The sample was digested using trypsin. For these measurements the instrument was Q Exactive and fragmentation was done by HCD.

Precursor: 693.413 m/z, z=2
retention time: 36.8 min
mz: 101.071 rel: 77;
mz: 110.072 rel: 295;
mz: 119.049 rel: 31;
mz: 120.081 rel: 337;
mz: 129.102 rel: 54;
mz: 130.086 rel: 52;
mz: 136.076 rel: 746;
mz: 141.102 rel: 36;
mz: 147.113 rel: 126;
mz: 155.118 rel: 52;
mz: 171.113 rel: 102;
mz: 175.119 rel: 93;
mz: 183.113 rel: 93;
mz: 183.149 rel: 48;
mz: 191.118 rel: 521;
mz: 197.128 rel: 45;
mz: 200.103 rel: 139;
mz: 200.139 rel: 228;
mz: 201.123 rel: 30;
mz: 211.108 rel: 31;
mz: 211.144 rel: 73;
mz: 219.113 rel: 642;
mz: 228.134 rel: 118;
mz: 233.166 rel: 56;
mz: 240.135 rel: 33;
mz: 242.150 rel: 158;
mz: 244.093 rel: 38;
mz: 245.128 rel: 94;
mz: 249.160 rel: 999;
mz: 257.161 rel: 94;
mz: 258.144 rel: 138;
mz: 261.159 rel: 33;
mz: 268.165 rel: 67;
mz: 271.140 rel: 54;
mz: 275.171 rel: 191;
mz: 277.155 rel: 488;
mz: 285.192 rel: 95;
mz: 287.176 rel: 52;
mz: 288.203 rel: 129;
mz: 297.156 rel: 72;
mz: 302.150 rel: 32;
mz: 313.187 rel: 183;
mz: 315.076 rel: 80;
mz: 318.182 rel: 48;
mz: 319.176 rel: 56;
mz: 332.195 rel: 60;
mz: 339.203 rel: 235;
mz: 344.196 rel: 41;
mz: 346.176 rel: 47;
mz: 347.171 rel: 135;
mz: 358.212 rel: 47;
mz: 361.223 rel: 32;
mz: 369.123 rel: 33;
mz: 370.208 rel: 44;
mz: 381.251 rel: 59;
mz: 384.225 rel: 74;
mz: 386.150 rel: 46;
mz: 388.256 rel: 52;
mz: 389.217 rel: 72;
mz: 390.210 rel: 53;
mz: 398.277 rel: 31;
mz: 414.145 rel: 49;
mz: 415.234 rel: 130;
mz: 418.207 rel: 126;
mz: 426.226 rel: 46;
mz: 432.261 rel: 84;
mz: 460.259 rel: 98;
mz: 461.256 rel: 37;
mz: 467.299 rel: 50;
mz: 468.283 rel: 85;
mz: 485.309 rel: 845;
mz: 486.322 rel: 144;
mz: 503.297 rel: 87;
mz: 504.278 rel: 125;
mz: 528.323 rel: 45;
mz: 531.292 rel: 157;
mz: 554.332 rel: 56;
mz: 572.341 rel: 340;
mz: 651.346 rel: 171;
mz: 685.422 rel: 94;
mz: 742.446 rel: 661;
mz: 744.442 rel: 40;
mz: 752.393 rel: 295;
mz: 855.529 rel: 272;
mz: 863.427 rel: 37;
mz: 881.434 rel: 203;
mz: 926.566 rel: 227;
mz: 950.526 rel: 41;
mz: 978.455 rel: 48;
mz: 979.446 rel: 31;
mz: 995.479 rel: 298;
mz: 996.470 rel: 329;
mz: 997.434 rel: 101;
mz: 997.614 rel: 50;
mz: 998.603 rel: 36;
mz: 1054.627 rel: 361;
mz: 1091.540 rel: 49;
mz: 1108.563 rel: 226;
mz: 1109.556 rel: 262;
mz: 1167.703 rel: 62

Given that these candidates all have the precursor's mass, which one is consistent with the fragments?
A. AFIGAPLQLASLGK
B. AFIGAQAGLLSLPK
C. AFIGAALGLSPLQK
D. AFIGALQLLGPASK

C, i.e. AFIGAALGLSPLQK.

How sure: 99%
Annotation: 101.071 is imm. Q | 120.081 is imm. F | 129.102 is y1-H2O | 130.086 is y1-NH3 | 147.113 is y1 | 191.118 is a2 | 200.103 is int GAA | 219.113 is b2 | 242.150 is int IGA | 257.161 is y2-H2O | 258.144 is y2-NH3 | 275.171 is y2 | 313.187 is int IGAA | 318.182 is int FIG | 332.195 is b3 | 339.203 is int PLQ | 361.223 is a4 | 388.256 is y3 | 389.217 is b4 | 432.261 is a5 | 460.259 is b5 | 467.299 is y4-H2O | 468.283 is y4-NH3 | 485.309 is y4 | 503.297 is a6 | 531.292 is b6 | 554.332 is y5-H2O | 572.341 is y5 | 685.422 is y6 | 742.446 is y7 | 855.529 is y8 | 926.566 is y9 | 1054.627 is y11 | 1167.703 is y12